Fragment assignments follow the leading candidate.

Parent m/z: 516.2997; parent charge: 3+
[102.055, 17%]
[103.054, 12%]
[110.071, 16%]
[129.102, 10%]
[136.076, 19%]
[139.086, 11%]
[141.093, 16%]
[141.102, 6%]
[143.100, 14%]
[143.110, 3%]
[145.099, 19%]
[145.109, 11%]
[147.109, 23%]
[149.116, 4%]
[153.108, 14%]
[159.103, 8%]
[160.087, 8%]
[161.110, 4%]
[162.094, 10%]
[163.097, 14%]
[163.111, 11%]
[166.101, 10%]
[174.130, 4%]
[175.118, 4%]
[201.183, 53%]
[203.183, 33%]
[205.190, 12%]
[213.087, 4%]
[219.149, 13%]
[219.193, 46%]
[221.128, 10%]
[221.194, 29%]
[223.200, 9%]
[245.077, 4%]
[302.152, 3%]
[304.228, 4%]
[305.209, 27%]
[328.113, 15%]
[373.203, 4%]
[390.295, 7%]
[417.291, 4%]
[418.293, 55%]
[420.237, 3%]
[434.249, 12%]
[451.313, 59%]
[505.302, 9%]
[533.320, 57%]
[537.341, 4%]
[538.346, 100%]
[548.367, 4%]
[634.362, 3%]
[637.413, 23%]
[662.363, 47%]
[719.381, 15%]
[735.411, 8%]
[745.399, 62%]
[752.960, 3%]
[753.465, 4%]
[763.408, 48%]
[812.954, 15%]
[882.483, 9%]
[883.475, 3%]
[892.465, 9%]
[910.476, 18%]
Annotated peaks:
* 451.313 = y1
* 538.346 = y2
* 637.413 = y3
* 418.293 = b1
* 533.320 = b2
* 662.363 = b3
* 763.408 = b4
* 910.476 = b5
* 745.399 = b4-18
* 892.465 = b5-18
* 390.295 = a1
* 634.362 = a3
* 735.411 = a4
* 882.483 = a5
* 245.077 = int DE
* 102.055 = immonium E
* 305.209 = intact tag
Candidate: (itraq8)-IDETFVSK(itraq8)
Probability correct: 0.99
Formula: C56[13C]14H115N15[15N]2O21
Mass error: -5.9 ppm
Cleavages seen: 7 of 7
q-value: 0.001
Protein: Protein-L-isoaspartate(D-aspartate) O-methyltransferase (Pcmt1, A0A0V1FCW9)
Taxon: Trichinella pseudospiralis
Measured neutral mass: 1545.877 Da

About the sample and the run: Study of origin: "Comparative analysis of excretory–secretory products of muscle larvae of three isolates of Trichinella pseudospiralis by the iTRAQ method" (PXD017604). Organism(s): Trichinella pseudospiralis. Excretory-secretory products of muscle larvae from three geographic isolates of Trichinella pseudospiralis (Russia, USA, Australia) were compared by iTRAQ-based quantitative proteomics. Each isolate was labelled with two iTRAQ channels, and all six were pooled, so every run holds all isolates. Sample conditions: material: excretory-secretory products of muscle larvae; time: muscle larva stage; isolates mixed: USA, Australia, Russia (2 channels each). The protease here was trypsin. Data were collected on Q Exactive.